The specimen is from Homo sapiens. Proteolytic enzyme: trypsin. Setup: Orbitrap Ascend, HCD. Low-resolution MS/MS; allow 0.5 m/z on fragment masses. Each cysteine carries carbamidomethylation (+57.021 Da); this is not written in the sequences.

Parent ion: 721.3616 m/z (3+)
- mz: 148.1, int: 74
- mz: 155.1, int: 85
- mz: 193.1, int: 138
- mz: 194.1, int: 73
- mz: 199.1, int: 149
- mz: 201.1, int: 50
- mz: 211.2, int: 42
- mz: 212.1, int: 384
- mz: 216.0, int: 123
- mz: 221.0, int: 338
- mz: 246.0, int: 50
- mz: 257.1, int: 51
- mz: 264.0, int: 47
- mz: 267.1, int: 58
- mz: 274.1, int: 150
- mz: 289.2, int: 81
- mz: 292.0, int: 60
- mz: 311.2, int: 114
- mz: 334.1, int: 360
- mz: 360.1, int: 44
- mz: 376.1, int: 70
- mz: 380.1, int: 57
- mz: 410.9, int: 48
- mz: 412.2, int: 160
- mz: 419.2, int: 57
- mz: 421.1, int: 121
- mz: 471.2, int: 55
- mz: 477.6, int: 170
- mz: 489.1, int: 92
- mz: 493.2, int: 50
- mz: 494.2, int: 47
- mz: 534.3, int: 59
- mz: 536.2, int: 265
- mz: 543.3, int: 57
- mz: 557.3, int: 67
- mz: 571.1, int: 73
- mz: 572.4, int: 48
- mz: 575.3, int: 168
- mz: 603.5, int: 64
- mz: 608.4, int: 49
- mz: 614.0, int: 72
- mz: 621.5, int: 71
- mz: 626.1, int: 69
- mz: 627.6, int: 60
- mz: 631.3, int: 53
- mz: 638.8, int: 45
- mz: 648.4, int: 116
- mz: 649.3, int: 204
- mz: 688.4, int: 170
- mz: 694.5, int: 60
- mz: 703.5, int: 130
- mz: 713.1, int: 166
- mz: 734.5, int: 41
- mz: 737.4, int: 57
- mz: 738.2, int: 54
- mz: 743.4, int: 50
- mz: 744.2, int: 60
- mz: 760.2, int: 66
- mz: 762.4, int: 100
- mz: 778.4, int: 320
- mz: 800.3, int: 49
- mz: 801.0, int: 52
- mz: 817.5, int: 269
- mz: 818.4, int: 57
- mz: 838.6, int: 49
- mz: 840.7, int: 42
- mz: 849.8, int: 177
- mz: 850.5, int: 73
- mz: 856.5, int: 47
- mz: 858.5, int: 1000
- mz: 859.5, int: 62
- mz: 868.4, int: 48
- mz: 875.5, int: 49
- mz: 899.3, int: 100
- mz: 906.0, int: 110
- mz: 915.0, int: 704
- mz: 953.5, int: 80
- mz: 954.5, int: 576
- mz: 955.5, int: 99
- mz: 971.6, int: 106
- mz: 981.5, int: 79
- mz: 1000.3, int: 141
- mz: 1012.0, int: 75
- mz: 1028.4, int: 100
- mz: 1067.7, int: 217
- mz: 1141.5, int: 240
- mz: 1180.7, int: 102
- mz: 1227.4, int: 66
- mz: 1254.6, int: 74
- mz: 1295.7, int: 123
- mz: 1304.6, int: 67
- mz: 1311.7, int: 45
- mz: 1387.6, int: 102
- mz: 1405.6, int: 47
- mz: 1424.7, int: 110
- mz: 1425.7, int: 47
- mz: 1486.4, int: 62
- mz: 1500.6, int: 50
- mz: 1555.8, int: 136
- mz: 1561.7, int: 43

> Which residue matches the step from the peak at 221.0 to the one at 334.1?
The gap is 113.1, which matches leucine or isoleucine (L/I), residue mass 113.1.

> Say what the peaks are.
y1 +K(+8.01)	155.1
y2 +G	212.1
y3 +V	311.2
y4 +T	412.2
y5 +Y	575.3
y6 +I	688.4
y7 +E	817.5
y8 +H	954.5
y9 +I	1067.7
y9^2	534.3
y10 +L	1180.7
y11 +D	1295.7
y11^2	648.4
y12 +E	1424.7
y12^2	713.1
y13 +M	1555.8
y13^2	778.4
y14^2 +C	858.5
y15^2 +I	915.0
y16^2 +I	971.6
y17^2 +G	1000.3
b2 +YG	221.0
b3 +I	334.1
y5-H2O	557.3
y15-H2O^2	906.0
a2	193.1
y7 M+1	818.4
y8 M+1	955.5
y12 M+1	1425.7

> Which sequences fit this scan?
YGIICMEDLIHEIYTVGK(+8.01)
Confidence: 0.99